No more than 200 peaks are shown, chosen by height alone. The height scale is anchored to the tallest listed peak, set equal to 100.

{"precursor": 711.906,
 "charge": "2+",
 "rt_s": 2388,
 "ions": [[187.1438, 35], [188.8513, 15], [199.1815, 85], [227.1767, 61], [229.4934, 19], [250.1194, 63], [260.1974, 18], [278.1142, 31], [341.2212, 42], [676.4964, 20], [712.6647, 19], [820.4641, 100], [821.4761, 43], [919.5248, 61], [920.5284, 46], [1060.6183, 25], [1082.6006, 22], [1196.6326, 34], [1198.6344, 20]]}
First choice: LLNYVGFENLIK (90%)
Modified residues: none | Share of listed intensity explained: 74% | Bonds covered: 5 of 11 | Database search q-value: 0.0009 | Observed mass: 1421.797 Da
Labelled peaks: 260.20 -> y2, 820.46 -> y7, 919.52 -> y8, 1082.60 -> y9, 1196.63 -> y10, 227.18 -> b2, 341.22 -> b3, 199.18 -> a2, 250.12 -> int. NY-CO, 278.11 -> int. NY, 920.53 -> y8+i

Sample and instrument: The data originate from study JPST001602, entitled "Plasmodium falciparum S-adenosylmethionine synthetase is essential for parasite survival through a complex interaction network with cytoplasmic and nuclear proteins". Recorded for this sample: organism: Plasmodium falciparum; strain: NF54; extract: streptavidin pull-down of biotinylated proteins; method: nanoLC-MS/MS Orbitrap Exploris 480 DDA positive mode. Proteolysis: trypsin. Tandem mass spectra were obtained by HCD.